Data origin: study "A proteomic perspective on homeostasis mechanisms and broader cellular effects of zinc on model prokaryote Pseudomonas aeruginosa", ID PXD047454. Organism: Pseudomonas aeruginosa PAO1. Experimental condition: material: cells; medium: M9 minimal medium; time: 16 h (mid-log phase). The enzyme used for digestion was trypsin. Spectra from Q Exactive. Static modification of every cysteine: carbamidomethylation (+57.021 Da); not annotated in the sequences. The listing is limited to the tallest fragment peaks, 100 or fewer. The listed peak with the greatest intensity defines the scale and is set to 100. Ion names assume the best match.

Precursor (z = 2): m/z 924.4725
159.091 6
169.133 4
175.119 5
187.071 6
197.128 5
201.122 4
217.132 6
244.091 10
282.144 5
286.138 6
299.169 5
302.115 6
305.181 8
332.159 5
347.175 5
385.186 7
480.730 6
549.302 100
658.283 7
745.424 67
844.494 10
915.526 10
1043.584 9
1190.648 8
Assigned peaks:
* 305.181 = y3
* 549.302 = y5
* 745.424 = y7
* 844.494 = y8
* 915.526 = y9
* 1043.584 = y10
* 1190.648 = y11
* 187.071 = b2
* 244.091 = b3
* 658.283 = b6
* 201.122 = y2-NH3
* 169.133 = int. VP-CO
* 197.128 = int. VP
* 286.138 = int. GLD
* 299.169 = int. QAV
* 302.115 = int. DW
* 332.159 = int. PFS
* 159.091 = immonium W
Ranking:
1. GEGLDWFQAVPVPFSAK: secure
Modified residues: none; Elemental formula: C88H126N20O24; Theoretical neutral mass: 1846.9254 Da; Precursor error: +2.7 ppm; Bonds covered: 9 of 16; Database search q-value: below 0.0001; Source protein: NADH-quinone oxidoreductase subunit G (nuoG, Q9I0J6); Organism: Pseudomonas aeruginosa; Neutral mass: 1846.930 Da